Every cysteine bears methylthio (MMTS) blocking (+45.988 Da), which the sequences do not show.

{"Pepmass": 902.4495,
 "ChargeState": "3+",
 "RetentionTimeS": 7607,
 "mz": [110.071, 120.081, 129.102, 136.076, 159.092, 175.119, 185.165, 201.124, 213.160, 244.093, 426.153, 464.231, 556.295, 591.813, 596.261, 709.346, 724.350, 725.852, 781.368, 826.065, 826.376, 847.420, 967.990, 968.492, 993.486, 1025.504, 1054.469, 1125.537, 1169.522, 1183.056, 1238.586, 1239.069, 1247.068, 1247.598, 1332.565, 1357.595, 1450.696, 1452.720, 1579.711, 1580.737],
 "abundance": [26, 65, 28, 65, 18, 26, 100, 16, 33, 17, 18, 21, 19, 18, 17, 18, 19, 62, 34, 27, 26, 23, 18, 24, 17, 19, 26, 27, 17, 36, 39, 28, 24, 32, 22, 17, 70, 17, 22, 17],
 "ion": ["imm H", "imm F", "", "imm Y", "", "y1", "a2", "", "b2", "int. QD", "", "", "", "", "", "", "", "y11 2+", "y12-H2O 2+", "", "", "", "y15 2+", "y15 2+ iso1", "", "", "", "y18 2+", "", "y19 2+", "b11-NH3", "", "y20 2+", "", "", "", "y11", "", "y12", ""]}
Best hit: VIQDSNNELLEPVCHQLFELYR
Reliability: high, 90%
Lower-ranked matches: none
Calculated mass: 2704.2989 Da
Cleavages seen: 7 of 21
Precursor neutral mass: 2704.327 Da

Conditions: The sample analysed here came from Rattus norvegicus. The study asks how a spontaneous nonsense mutation in the Tuft1 gene, found in the BXH6 recombinant inbred rat strain, affects glucose and lipid metabolism. Liver proteomes of four wild-type and four Tuft1 mutant BXH6 rats were compared by label-free DDA proteomics. Experimental condition: strain: BXH6 recombinant inbred; material: liver; genotype: Tuft1 nonsense mutant. Digestion: trypsin. Instrument: Orbitrap Exploris 480 (fragmentation by HCD).